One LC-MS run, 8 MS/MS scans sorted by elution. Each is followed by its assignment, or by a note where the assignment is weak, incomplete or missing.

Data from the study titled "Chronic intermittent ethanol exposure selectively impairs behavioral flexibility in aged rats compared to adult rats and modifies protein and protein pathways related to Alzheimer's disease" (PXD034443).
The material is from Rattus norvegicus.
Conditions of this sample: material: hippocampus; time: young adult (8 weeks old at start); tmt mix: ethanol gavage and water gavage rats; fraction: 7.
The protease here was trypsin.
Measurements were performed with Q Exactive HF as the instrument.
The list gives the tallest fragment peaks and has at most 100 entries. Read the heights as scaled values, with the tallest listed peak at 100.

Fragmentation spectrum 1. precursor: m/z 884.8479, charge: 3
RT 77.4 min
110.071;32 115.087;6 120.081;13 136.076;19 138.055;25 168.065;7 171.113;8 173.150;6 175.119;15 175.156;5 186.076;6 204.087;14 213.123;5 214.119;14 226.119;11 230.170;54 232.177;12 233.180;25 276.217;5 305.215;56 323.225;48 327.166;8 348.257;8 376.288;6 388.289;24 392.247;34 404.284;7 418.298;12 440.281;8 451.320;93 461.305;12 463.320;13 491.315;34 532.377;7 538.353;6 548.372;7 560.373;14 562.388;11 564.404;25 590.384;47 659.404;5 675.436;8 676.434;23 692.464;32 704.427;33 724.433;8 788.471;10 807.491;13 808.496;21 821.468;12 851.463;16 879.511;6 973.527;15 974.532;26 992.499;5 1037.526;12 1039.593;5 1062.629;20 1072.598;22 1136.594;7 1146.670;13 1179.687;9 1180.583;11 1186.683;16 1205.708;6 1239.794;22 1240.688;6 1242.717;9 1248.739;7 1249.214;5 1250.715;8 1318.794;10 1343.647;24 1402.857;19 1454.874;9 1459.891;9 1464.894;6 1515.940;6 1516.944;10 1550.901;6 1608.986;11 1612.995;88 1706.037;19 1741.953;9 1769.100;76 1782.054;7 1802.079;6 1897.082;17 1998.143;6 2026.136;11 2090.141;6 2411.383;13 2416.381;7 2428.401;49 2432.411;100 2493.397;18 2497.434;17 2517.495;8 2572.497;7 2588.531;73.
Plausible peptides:
#1 [TMTpro]-SVVNM[Oxidation]ADVIYK[TMTpro]DQLK[TMTpro] picked at isotope +1 (0.99)
Mods: a TMTpro tag on the N-terminus, oxidation on M5, a TMTpro tag on K11 and a TMTpro tag on K15
Precursor neutral mass: 2651.522 Da (M+1 peak)
Residues the ladder does not order: A6-D7
Interpreted peaks: y1 451.32, y2 564.40, y3 692.46, y4 807.49, y5 1239.79, y6 1402.86, y7 1515.94, b1 392.25, b2 491.32, b3 590.38, b4 704.43, b5 851.46, b7 1037.53, b8 1136.59, y3-NH3 675.44, y12-CH4SO 1998.14, y13-NH3++ 1072.60, b7-CH4SO 973.53, a2 463.32, a3 562.39, a4 676.43, immonium Y 136.08, intact tag 305.22, y4 M+1 808.50, b7-CH4SO M+1 974.53, y7 M+1 1516.94

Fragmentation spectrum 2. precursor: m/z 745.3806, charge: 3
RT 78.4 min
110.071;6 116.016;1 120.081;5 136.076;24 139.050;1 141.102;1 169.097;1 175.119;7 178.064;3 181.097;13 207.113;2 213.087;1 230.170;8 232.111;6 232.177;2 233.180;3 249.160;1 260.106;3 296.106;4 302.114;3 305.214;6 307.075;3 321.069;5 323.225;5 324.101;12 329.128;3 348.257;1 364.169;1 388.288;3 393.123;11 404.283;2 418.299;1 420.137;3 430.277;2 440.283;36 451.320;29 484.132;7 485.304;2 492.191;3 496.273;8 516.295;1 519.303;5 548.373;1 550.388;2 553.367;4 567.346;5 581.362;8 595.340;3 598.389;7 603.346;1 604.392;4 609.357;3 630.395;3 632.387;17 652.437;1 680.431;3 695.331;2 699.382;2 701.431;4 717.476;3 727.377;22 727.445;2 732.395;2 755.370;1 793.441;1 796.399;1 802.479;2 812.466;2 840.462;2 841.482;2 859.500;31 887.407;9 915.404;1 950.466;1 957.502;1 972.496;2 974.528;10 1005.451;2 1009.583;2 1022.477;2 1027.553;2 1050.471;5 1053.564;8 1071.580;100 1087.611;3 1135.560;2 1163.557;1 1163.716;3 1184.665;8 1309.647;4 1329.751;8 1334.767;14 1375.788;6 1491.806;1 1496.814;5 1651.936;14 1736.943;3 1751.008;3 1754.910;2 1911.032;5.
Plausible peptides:
#1 [TMTpro]-YC[Carbamidomethyl]C[Carbamidomethyl]VYLPDGTASLALAR (0.95)
Mods: a TMTpro tag on the N-terminus, carbamidomethylation on C2 and carbamidomethylation on C3
Error: +0.2 ppm
Species: Rattus norvegicus
Precursor neutral mass: 2233.120 Da
Residues the ladder does not order: Y1-V4, S12-L13, A14-A16
Interpreted peaks: y1 175.12, y4 430.28, y6 630.40, y7 701.43, y8 802.48, y9 859.50, y10 974.53, y11 1071.58, y12 1184.67, b4 887.41, b5 1050.47, b6 1163.56, y9-H2O 841.48, y10-NH3 957.50, y11-H2O 1053.56, a1 440.28, a5 1022.48, a6 1135.56, internal PD 213.09, internal C[Carbamidomethyl]V-CO 232.11, internal C[Carbamidomethyl]V 260.11, internal C[Carbamidomethyl]C[Carbamidomethyl] 321.07, internal C[Carbamidomethyl]C[Carbamidomethyl]V 420.14, immonium Y 136.08, intact tag 305.21

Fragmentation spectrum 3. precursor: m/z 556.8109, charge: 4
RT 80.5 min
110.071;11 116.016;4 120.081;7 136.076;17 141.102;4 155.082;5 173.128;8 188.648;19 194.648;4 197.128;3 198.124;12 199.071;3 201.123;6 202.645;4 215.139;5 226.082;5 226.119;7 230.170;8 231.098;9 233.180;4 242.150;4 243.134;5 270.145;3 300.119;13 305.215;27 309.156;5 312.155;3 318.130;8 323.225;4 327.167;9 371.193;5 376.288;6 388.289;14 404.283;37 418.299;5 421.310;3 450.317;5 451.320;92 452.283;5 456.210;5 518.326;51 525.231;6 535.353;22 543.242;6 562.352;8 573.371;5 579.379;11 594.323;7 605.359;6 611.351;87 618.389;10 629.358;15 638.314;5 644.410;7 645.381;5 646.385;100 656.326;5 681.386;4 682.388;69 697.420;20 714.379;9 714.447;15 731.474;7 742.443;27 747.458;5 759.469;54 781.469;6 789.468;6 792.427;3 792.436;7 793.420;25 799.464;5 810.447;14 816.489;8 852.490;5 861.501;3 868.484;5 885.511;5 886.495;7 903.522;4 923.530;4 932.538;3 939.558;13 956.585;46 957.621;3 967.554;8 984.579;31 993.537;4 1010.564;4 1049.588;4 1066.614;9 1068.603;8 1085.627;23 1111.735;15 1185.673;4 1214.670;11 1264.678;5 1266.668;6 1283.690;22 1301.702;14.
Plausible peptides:
#1 [TMTpro]-VNQIGSVT[Dehydrated]ESLQAC[Carbamidomethyl]K[TMTpro] (0.45)
#2 [TMTpro]-VNQIGS[Dehydrated]VTESLQAC[Carbamidomethyl]K[TMTpro] (0.15)
#3 [TMTpro]-VNQIGSVTE[Dehydrated]SLQAC[Carbamidomethyl]K[TMTpro] (0.15)
#4 [TMTpro]-VNQIGS[Dehydrated]VTESIQAC[Carbamidomethyl]K[TMTpro] (0.05)
Precursor neutral mass: 2223.214 Da
Interpreted peaks (first sequence): y1 451.32, y2 611.35, y3 682.39, y4 810.45, y5 923.53, y6 1010.56, b1 404.28, b2 518.33, b3 646.39, b4 759.47, b5 816.49, b6 903.52, b8 1085.63, b9 1214.67, b10 1301.70, y2-NH3 594.32, y4-H2O 792.44, y4-NH3 793.42, y6-NH3 993.54, b3-NH3 629.36, b4-NH3 742.44, b5-NH3 799.46, b6-H2O 885.51, b6-NH3 886.50, b7-H2O 984.58, b8-NH3 1068.60, b10-H2O 1283.69, a1 376.29, a3 618.39, a4 731.47, internal SL-CO 173.13, internal SL 201.12, internal QI 242.15, internal SVT[Dehydrated] 270.15, internal T[Dehydrated]ES 300.12, internal VT[Dehydrated]E 312.16, internal GSVT[Dehydrated] 327.17, intact tag 305.22

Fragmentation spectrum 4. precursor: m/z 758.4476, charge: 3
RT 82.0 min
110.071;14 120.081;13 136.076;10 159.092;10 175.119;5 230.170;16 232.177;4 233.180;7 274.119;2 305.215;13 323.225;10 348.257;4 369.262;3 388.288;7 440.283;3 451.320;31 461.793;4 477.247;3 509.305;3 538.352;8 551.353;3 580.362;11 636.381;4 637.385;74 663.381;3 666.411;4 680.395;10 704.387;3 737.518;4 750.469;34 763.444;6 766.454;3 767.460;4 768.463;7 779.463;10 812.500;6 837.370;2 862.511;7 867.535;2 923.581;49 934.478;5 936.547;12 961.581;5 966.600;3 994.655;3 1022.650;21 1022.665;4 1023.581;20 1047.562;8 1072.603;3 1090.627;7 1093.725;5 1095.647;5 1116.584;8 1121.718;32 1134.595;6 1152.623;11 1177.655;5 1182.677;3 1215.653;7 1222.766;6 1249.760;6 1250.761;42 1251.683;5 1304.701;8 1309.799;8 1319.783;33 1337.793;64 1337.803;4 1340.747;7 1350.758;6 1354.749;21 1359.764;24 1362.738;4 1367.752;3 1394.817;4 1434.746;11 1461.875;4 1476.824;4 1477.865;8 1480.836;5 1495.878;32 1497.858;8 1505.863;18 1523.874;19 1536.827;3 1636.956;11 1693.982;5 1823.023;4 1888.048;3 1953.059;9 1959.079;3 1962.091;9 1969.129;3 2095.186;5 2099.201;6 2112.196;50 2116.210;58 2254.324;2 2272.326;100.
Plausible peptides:
#1 [TMTpro]-K[TMTpro]ADVVESWIGEK[TMTpro] (0.99)
Mods: a TMTpro tag on the N-terminus, a TMTpro tag on K1 and a TMTpro tag on K12
Error: -1.7 ppm
Precursor neutral mass: 2272.321 Da
Peptide ends: one end was not made by the enzyme
Residues the ladder does not order: A2-D3
Interpreted peaks: y1 451.32, y2 580.36, y3 637.39, y4 750.47, y5 936.55, y6 1023.58, y7 1152.62, y8 1251.68, y9 1350.76, y11 1536.83, b1 737.52, b1++ 369.26, b3 923.58, b4 1022.65, b5 1121.72, b6 1250.76, b7 1337.79, b8 1523.87, b9 1636.96, b10 1693.98, b11 1823.02, b7-H2O 1319.78, b8-H2O 1505.86, a4 994.66, a5 1093.73, a6 1222.77, a7 1309.80, a8 1495.88, internal SW 274.12, immonium W 159.09, intact tag 305.22

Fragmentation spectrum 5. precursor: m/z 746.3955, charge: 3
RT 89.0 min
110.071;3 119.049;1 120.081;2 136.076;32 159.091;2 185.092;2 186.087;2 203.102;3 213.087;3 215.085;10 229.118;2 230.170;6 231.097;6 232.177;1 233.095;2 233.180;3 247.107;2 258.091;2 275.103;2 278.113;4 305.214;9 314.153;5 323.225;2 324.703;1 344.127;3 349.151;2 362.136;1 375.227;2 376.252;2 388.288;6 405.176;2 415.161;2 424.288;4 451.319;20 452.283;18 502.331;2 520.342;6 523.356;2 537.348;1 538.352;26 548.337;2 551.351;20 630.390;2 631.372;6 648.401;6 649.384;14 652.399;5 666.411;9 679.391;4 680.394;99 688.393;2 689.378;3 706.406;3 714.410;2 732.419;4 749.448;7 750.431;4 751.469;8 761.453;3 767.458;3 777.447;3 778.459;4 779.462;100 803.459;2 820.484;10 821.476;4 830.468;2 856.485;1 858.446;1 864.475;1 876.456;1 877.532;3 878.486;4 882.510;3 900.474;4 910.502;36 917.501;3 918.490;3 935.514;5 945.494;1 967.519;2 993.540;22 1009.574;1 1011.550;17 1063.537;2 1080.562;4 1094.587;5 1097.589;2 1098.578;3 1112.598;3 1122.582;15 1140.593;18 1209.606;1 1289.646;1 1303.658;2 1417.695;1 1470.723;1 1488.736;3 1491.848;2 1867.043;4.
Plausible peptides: no reliable match
Precursor neutral mass: 2236.165 Da

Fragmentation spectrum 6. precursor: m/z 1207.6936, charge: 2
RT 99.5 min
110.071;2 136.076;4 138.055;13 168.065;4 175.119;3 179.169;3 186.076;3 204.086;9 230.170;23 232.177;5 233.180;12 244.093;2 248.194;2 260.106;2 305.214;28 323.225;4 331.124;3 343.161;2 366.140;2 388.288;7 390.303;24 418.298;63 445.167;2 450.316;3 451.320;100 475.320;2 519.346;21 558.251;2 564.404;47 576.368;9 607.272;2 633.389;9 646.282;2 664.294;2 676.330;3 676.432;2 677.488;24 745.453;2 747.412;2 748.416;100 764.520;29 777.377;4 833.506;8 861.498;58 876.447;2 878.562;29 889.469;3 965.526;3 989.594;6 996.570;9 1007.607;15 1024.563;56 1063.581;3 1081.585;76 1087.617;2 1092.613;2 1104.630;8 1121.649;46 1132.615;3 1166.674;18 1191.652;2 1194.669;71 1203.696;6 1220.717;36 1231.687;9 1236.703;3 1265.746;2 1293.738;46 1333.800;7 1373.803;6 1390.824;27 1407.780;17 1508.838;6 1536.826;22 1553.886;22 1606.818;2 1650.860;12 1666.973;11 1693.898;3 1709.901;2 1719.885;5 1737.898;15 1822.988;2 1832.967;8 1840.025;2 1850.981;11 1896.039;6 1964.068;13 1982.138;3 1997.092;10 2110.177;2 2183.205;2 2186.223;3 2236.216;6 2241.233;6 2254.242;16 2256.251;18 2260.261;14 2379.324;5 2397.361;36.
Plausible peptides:
#1 [TMTpro]-ITGGDIYGIVNENSLIK[TMTpro] (0.99)
Mods: a TMTpro tag on the N-terminus and a TMTpro tag on K17
Error: +0.5 ppm
Species: Rattus norvegicus
Precursor neutral mass: 2413.373 Da
Peptide ends: one end was not made by the enzyme
Residues the ladder does not order: none
Interpreted peaks: y1 451.32, y2 564.40, y3 677.49, y4 764.52, y5 878.56, y6 1007.61, y7 1121.65, y8 1220.72, y9 1333.80, y10 1390.82, y11 1553.89, y12 1666.97, y15 1896.04, y16 1997.09, b1 418.30, b2 519.35, b3 576.37, b4 633.39, b5 748.42, b6 861.50, b7 1024.56, b8 1081.59, b9 1194.67, b10 1293.74, b11 1407.78, b12 1536.83, b13 1650.86, b14 1737.90, b15 1850.98, b16 1964.07, y6-H2O 989.59, y7-NH3 1104.63, y8-NH3 1203.70, y10-NH3 1373.80, b8-H2O 1063.58, b14-H2O 1719.89, b15-H2O 1832.97, a1 390.30, a6 833.51, a7 996.57, a9 1166.67, a10 1265.75, a14 1709.90, a15 1822.99, internal NE 244.09, internal ENS 331.12, internal VNE 343.16, internal NENS 445.17, immonium Y 136.08, intact tag 305.21

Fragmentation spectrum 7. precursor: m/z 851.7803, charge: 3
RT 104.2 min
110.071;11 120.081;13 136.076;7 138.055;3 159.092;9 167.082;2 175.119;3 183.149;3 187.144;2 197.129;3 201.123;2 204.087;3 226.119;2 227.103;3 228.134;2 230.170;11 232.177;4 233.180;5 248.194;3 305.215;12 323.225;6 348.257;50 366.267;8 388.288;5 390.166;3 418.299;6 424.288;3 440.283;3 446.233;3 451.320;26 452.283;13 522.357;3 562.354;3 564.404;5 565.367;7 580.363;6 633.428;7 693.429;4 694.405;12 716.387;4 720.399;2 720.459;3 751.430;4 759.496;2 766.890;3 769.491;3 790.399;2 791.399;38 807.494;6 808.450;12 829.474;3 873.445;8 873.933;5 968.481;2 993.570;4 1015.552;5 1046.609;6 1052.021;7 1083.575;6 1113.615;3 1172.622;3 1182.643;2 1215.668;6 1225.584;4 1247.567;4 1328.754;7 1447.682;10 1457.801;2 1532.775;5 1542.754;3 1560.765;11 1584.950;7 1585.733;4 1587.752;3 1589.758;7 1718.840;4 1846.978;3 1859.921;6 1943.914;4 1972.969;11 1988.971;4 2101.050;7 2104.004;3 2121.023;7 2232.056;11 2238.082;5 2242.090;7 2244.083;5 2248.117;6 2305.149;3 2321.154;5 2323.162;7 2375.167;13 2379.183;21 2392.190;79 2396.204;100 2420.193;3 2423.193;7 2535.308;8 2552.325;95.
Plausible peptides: no reliable match
Precursor neutral mass: 2552.319 Da

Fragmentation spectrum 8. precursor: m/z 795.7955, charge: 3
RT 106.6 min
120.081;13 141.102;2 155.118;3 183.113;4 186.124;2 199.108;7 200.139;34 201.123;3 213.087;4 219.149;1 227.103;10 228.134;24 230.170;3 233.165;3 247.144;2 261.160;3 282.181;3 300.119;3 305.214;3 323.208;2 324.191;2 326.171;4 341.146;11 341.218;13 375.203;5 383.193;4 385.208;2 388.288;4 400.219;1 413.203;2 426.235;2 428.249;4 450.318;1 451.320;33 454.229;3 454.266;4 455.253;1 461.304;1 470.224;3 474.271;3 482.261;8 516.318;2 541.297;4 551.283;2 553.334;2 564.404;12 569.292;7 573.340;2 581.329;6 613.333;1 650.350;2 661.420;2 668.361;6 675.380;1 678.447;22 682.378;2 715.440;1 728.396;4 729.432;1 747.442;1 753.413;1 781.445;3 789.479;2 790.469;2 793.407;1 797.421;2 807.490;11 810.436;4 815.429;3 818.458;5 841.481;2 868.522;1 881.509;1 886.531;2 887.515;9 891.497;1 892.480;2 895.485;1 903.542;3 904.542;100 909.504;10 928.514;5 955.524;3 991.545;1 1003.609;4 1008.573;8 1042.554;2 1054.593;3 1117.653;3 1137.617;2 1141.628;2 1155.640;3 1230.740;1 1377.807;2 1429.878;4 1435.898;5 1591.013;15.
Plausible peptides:
#1 NLISPDLGVVFLNVPENLK[TMTpro] (0.99)
Mods: a TMTpro tag on K19
Error: +0.3 ppm
Species: Rattus norvegicus
Precursor neutral mass: 2384.365 Da
Residues the ladder does not order: N1-L2, P5-L7
Interpreted peaks: y1 451.32, y2 564.40, y3 678.45, y4 807.49, y5 904.54, y6 1003.61, y7 1117.65, y8 1230.74, y9 1377.81, b2 228.13, b3 341.22, b4 428.25, b7 753.41, b8 810.44, b9 909.50, b10 1008.57, b11 1155.64, y3-NH3 661.42, y4-H2O 789.48, y4-NH3 790.47, y5-H2O 886.53, y5-NH3 887.52, b3-H2O 323.21, b3-NH3 324.19, b8-NH3 793.41, b9-H2O 891.50, b9-NH3 892.48, b10-NH3 991.55, a2 200.14, a9 881.51, internal IS-H2O 183.11, internal PE-CO 199.11, internal IS 201.12, internal PD 213.09, internal VF-CO 219.15, internal PE 227.10, internal FL-CO 233.17, internal VF 247.14, internal FL 261.16, internal SPD 300.12, internal PDL 326.17, internal PEN 341.15, internal FLN 375.20, internal PDLG 383.19, internal DLGV 385.21, internal ISPD 413.20, internal PENL 454.23, internal VFLN 474.27, internal PDLGV 482.26, internal PDLGVV 581.33, immonium F 120.08, intact tag 305.21